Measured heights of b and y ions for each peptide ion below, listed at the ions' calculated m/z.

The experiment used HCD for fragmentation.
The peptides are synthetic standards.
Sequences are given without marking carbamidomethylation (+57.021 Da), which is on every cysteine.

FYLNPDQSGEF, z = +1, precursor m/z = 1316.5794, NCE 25
311.139 6 b2
424.223 6 b3
538.266 9 b4
567.241 5 y5
750.346 5 b6
779.321 100 y7
878.404 9 b7
893.364 23 y8
965.436 15 b8
1006.448 6 y9
1151.500 13 b10

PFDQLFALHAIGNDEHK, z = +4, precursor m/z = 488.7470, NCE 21
147.113 7 y1
207.111 8 y3²⁺
245.128 10 b2
284.172 4 y2
340.833 10 y9³⁺
360.155 9 b3
378.528 6 y10³⁺
402.207 9 y11³⁺
413.214 4 y3
442.217 6 y8²⁺
451.230 33 y12³⁺
488.214 75 b4
510.746 34 y9²⁺
528.241 5 y4
535.277 11 b9²⁺
567.289 26 y10²⁺
569.953 16 y15³⁺
570.795 11 b10²⁺
601.298 50 b5
602.807 100 y11²⁺
618.976 12 y16³⁺
655.848 5 b12²⁺
676.341 99 y12²⁺
699.306 10 y6
732.883 17 y13²⁺
854.426 5 y15²⁺
883.427 8 y8

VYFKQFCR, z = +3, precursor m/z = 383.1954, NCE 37
175.119 37 y1
263.139 2 b2
335.150 16 y2
369.689 11 y5²⁺
443.224 2 y6²⁺
482.218 47 y3
610.277 100 y4
738.372 40 y5
885.440 10 y6

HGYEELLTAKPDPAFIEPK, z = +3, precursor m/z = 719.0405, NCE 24
147.113 13 y1
195.088 20 b2
244.166 100 y2
358.151 7 b3
373.208 13 y3
472.230 12 b8²⁺
507.269 15 y9²⁺
571.316 11 y10²⁺
677.836 45 b12²⁺
729.320 22 b6
801.451 49 y7
835.415 16 b15²⁺
842.404 33 b7
943.452 26 b8
956.478 63 b17²⁺
981.017 24 y17²⁺
1009.528 21 y18²⁺
1013.530 90 y9

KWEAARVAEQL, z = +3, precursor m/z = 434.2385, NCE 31
132.102 42 y1
315.182 4 b2
371.703 13 b6²⁺
421.238 31 b7²⁺
444.224 8 b3
456.756 100 b8²⁺
521.277 39 b9²⁺
585.307 7 b10²⁺